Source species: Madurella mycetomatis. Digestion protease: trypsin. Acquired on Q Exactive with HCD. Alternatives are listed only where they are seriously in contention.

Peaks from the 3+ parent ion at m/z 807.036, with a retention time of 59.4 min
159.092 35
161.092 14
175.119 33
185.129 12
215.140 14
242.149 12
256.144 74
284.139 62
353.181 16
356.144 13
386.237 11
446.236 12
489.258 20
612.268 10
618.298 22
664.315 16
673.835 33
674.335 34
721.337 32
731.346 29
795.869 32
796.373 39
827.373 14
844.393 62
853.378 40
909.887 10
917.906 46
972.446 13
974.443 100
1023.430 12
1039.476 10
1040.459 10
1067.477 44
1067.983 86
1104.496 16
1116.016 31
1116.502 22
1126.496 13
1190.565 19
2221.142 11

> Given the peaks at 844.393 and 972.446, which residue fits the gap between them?
The residue matching the gap of 128.053 is glutamine (Q), residue mass 128.059.

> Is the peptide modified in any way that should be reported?
None.

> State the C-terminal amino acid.
R = arginine.

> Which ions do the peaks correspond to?
175.12 y1 +R
489.26 y3 +WQ
618.30 y4 +E
844.39 y6 +PE
972.45 y7 +Q
1190.57 y9 +AF
673.84 y10^2 +R
731.35 y11^2 +D
795.87 y12^2 +E
853.38 y13^2 +D
917.91 y14^2 +E
974.44 y15^2 +L
1067.48 y16^2 +W
1116.02 y17^2 +P
827.37 y6-NH3
161.09 a2
256.14 int. PW-CO
284.14 int. PW
356.14 int. PEE
159.09 W immonium
674.34 y10^2 isotope
796.37 y12^2 isotope
1067.98 y16^2 isotope

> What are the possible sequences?
TSPWLEDEDRAFQPEEWQR
Confidence: 99%